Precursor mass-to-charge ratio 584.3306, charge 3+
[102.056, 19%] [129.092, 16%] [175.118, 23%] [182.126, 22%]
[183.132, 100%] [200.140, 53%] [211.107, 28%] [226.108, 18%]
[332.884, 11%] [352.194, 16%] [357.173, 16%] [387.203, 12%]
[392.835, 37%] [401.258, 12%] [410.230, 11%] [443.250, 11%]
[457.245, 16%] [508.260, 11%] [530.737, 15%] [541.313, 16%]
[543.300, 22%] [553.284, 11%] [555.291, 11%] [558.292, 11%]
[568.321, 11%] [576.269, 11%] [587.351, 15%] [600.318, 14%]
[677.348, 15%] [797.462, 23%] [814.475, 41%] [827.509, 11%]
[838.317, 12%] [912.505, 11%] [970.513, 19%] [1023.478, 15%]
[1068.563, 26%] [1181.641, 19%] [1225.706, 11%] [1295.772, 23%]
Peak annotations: y1 175.12, a2 200.14, b2-NH3 211.11, b3 357.17, y10++ 543.30, b5 553.28, y5 587.35, y7-NH3 797.46, y7 814.48, y10-NH3 1068.56, y11-NH3 1181.64
ID: QVEVPIVGDAREVLAR
Posterior probability: 90%
Theoretical neutral mass: 1749.9737 Da
Precursor error: -2.1 ppm
Matched intensity: 35%
Backbone bonds with an ion: 6 of 15
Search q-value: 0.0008
Protein: Acetolactate synthase large subunit (ilvB, P42463)
Position in protein: 335-350

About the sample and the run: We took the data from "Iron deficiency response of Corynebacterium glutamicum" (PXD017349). The sample comes from Corynebacterium glutamicum ATCC 13032. The study examines how the soil bacterium Corynebacterium glutamicum adjusts its proteome to iron limitation during growth in glucose minimal medium. Wild-type cells were grown with regular (36 µM) or low (1 µM) iron in biological triplicates, with technical replicates, and harvested in late exponential phase. They were analysed by shotgun nanoLC-MS/MS and SWATH-MS quantification. Cleavage enzyme: trypsin. MS/MS acquired on TripleTOF 6600.